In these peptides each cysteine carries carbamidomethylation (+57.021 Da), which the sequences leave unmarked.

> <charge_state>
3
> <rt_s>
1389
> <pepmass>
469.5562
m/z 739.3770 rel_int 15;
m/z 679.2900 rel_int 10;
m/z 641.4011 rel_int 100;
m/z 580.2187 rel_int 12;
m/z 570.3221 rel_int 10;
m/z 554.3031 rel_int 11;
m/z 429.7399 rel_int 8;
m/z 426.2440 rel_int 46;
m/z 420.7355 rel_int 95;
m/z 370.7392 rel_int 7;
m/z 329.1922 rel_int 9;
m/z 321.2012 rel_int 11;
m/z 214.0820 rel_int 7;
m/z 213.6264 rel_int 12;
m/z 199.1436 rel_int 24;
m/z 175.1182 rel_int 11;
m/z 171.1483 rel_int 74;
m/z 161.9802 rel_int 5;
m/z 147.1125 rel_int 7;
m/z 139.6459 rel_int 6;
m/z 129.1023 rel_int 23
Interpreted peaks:
| m/z | ion |
|---|---|
| 426.2440 | y4+ |
| 213.6264 | y4++ |
| 580.2187 | b5+ |
| 554.3031 | y6+ |
| 175.1182 | y1+ |
| 679.2900 | b6+ |
| 329.1922 | y3+ |
Proposed peptide: RS[Phospho]QAGVSSGAPPGR - favoured; else RSQAGVS[Phospho]SGAPPGR - outside chance
Protein's organism: Homo sapiens; Neutral mass: 1405.647 Da

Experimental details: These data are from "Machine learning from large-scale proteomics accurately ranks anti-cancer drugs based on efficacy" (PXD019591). The sample originates from Homo sapiens. Conditions of this sample: material: cancer cell line. Digestion: trypsin. MS instrument: Q Exactive Plus.